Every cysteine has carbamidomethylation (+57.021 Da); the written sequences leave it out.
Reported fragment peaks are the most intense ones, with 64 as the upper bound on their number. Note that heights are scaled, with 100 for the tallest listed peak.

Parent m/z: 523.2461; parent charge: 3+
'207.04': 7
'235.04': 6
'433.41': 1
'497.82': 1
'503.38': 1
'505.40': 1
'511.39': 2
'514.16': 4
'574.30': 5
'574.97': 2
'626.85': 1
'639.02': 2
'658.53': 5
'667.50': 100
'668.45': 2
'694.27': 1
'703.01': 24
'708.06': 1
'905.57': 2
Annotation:
ion	m/z
y12^2	667.50
y13^2	703.01
b2	235.04
y12-H2O^2	658.53
a2	207.04
Suggested sequence: YAGENKSDEANIEK
Confidence: 0.90
Modifications: none
Mass error: +0.2 ppm
Explained intensity: 84%
Backbone bonds with an ion: 2 of 13
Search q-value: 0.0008
Protein match: dITP/XTP pyrophosphatase (SAV1152, P64309)
Residues: 87-100
Organism: Staphylococcus aureus
Measured neutral mass: 1566.716 Da
Stretches of unproven order: G3-K14

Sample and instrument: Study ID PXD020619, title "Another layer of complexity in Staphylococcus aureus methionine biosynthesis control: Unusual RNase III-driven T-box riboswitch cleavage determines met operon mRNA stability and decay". organism=Staphylococcus aureus subsp. aureus str. Newman. Sample details: strain: Newman; material: cells; medium: chemically defined medium without methionine; treatment: methionine addition after methionine deprivation; dose: 10 mM methionine. The protease here was trypsin. Expect fragment mass errors of up to 0.5 m/z.